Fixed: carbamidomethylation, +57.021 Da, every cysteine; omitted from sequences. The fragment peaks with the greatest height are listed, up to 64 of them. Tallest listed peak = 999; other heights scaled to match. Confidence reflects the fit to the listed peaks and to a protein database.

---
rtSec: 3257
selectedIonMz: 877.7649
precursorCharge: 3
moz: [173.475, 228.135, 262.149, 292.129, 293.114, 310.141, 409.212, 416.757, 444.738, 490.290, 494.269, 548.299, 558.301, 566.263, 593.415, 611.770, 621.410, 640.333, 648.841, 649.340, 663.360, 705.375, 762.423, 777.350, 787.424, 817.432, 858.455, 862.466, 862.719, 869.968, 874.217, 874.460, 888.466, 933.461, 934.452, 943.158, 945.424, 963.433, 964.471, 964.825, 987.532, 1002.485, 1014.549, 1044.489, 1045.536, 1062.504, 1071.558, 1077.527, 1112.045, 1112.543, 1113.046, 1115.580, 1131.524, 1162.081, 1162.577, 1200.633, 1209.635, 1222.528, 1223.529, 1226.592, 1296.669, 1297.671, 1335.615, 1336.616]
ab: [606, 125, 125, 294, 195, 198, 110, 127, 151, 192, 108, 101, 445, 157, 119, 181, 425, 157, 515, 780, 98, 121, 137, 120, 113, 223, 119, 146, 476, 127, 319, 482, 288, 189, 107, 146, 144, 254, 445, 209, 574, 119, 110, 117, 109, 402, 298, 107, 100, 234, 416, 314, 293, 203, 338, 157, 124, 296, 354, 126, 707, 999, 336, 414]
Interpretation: EAGVHPGEWVCIPGAGGGLGHLAVQY [90%]
Formula: C118H175N33O34S; Calculated monoisotopic mass: 2630.2700 Da; Error: +1.1 ppm; Matched intensity: 48%; Cleavages seen: 9 of 25; Protein's organism: Schizosaccharomyces japonicus; Precursor neutral mass: 2630.273 Da; Order not shown by the fragments: E1-E8, P13-A15, G17-A23, Q25-Y26
Matched peaks:
y14 M+1 1297.671
y14++ M+1 649.340
y14 1296.669
y14++ 648.841
b23++ M+2 1113.046
b12 M+1 1336.616
b10 1062.504
b11 M+1 1223.529
b12 1335.615
y11 1071.558
b11 1222.528
y2-H2O 292.129
b9 963.433
b23++ M+1 1112.543
y2 310.141
y2-NH3 293.114
b11++ 611.770
y14-NH3++ 640.333
b9-H2O 945.424
int AGV 228.135
y15++ 705.375
b8 777.350
b10-H2O 1044.489
y3 409.212
y10 1014.549
b23++ 1112.045

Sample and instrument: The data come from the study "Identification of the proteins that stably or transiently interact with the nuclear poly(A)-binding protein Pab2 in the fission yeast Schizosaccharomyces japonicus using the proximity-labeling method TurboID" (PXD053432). Sample origin: Schizosaccharomyces japonicus. Experimental condition: material: vegetative cells; genotype: Pab2-TurboID fusion; treatment: bait: Pab2-TurboID proximity labeling; extract: streptavidin enrichment of biotinylated proteins. The enzyme used for digestion was trypsin. The mass spectrometer used was Orbitrap Fusion, with HCD as the fragmentation method.